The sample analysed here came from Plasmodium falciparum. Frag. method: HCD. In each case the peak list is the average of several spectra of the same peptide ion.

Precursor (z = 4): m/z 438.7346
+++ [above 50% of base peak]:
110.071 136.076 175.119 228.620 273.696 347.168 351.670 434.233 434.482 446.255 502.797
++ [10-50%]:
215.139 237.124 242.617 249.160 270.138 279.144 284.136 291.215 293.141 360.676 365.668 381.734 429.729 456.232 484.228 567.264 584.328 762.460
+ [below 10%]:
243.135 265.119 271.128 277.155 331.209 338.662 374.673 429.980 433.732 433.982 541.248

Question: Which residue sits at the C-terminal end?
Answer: R = arginine.

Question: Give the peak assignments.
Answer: 175.12 y1 +R; 273.70 y3^2 +K[+144.1021]V; 331.21 y4^2 +D; 762.46 y5 +T; 381.73 y5^2; 446.26 y6^2 +E; 502.80 y7^2 +I; 584.33 y8^2 +Y; 347.17 b2 +[+144.1021]-SD; 484.23 b3 +H; 242.62 b3^2; 293.14 b4^2 +T; 374.67 b5^2 +Y; 567.26 b4-18; 284.14 b4-18^2; 365.67 b5-18^2; 456.23 a3; 434.23 parent-18^4; 434.48 parent-17^4; 215.14 int(IE-28); 237.12 int(TY-28); 243.14 int(IE); 249.16 int(YI-28); 265.12 int(TY); 277.16 int(YI); 110.07 H immonium; 136.08 Y immonium

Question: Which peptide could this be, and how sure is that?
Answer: [+144.1021]-SDHTYIETDK[+144.1021]VR (99%)